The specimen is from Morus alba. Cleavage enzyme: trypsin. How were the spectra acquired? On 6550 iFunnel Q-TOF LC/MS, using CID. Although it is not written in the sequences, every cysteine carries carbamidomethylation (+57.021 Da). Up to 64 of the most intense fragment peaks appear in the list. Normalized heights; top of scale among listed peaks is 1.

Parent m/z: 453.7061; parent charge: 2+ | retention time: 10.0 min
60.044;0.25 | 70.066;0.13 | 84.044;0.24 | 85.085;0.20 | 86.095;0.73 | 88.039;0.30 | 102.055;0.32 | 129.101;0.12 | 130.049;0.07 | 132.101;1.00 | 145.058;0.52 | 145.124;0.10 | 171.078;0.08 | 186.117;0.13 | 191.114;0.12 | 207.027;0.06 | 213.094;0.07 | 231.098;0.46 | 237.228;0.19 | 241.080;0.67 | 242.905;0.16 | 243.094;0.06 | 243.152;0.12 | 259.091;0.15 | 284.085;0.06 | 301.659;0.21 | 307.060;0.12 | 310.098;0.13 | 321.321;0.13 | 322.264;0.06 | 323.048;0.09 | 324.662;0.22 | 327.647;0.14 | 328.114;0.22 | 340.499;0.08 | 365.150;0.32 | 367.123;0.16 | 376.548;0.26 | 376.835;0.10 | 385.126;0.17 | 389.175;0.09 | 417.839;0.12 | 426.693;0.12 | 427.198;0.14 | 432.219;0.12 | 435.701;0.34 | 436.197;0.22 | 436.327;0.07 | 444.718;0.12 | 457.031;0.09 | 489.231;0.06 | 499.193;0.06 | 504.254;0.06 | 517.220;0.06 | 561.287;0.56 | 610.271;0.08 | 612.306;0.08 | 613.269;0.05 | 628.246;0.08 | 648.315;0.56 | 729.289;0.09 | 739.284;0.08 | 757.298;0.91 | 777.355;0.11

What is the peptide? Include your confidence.
- EESGKDEL: probable

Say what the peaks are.
60.044 = imm(S), 84.044 = imm(E-H2O), 86.095 = imm(L/I), 88.039 = imm(D), 102.055 = a1, 132.101 = y1, 145.058 = int. SG, 231.098 = a2, 241.080 = b2-H2O, 259.091 = b2, 324.662 = y6^2, 328.114 = b3-H2O, 561.287 = y5, 628.246 = b6-H2O, 648.315 = y6, 757.298 = b7-H2O, 777.355 = y7

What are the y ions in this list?
y1, y5, y6 and y7.

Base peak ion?
At m/z 132.101 the ion is y1, which denotes the last residue (L), charge 1+.

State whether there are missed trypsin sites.
Yes: after K5 (1 in all).

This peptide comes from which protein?
Protein disulfide-isomerase (L484_013361, W9R743, Morus notabilis), residues 495 to 502.